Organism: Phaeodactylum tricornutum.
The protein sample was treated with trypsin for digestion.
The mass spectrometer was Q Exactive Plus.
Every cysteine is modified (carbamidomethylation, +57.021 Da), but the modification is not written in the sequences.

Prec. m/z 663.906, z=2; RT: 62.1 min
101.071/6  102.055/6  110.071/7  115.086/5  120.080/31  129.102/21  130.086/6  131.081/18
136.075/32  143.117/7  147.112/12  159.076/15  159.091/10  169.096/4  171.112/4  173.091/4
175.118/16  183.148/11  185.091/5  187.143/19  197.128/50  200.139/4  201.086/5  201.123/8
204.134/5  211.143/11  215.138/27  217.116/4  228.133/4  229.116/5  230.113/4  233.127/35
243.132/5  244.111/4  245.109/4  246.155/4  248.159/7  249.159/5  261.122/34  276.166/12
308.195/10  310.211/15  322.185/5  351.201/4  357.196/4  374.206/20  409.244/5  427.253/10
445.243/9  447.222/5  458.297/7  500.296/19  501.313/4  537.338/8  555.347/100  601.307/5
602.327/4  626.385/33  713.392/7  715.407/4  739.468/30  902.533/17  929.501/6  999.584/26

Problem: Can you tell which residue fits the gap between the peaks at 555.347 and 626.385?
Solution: The peaks are 71.038 apart, matching alanine (A) with residue mass 71.037.

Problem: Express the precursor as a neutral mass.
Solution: 1325.797 Da, the result of (m/z minus 1.00728) times 2.

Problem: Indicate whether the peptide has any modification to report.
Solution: No, nothing to report.

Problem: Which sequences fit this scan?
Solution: ITLPYLAPPITK
How sure: very strong

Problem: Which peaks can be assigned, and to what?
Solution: 129.102 = y1-H2O, 130.086 = y1-NH3, 136.075 = immonium Y, 147.112 = y1, 169.096 = int AP, 183.148 = int LP-CO, 187.143 = a2, 197.128 = b2-H2O, 211.143 = int LP, 215.138 = b2, 233.127 = int PY-CO, 248.159 = y2, 261.122 = int PY, 308.195 = int PPI, 310.211 = b3-H2O, 374.206 = int LPY, 409.244 = int PPIT, 445.243 = int PYLA, 458.297 = y4, 500.296 = y9^2, 537.338 = y5-H2O, 555.347 = y5, 626.385 = y6, 739.468 = y7, 902.533 = y8, 999.584 = y9